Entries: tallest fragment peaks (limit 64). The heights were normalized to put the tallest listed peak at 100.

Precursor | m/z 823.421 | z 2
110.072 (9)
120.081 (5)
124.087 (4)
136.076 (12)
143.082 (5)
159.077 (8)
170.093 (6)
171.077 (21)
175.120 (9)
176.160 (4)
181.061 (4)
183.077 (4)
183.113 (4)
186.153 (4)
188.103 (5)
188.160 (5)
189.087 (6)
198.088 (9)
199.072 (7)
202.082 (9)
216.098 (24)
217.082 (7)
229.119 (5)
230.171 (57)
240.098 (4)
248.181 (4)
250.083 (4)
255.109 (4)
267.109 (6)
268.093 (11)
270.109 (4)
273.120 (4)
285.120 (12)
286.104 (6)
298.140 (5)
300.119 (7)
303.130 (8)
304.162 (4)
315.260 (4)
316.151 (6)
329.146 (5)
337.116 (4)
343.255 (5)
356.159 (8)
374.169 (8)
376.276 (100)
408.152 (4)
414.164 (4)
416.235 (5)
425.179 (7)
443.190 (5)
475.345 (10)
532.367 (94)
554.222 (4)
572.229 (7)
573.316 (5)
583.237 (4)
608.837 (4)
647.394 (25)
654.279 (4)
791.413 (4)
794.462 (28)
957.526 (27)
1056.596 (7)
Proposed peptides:
- ASNTSEVYFDGVK(tmt)	0.99
Monoisotopic mass: 1644.8198 Da | Cleavages seen: 10 of 12 | Source protein: Very long-chain specific acyl-CoA dehydrogenase, mitochondrial (Acadvl, P50544) | Location: 305-317 | Organism: Mus musculus | Precursor neutral mass: 1644.827 Da
Ions assigned:
120.081,imm(F)
136.076,imm(Y)
159.077,b2
171.077,internal TS-H2O
188.103,internal NT-CO
189.087,internal TS
198.088,internal NT-H2O
199.072,internal SE-H2O
202.082,internal SN
216.098,internal NT
217.082,internal SE
229.119,internal EV
230.171,whole tag
255.109,b3-H2O
273.120,b3
285.120,internal SNT-H2O
298.140,internal SEV-H2O
303.130,internal SNT
316.151,internal SEV
356.159,b4-H2O
374.169,b4
376.276,y1
443.190,b5-H2O
475.345,y2
532.367,y3
572.229,b6-H2O
647.394,y4
794.462,y5
957.526,y6
1056.596,y7

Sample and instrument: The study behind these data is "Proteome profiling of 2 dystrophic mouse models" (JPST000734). The sample under study is from Mus musculus. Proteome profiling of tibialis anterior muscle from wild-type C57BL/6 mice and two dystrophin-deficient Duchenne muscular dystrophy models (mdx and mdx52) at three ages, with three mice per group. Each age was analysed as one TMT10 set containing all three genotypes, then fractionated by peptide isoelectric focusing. Conditions of this sample: strain: C57BL/6 background; material: tibialis anterior muscle; health: mixed: healthy and Duchenne muscular dystrophy models; time: 16 weeks of age; multiplexed genotypes: wild type, mdx, mdx52 (3 mice each); fraction: IEF fraction 41. Digested with trypsin. The measurements used Q Exactive as the mass spectrometer and HCD for fragmentation.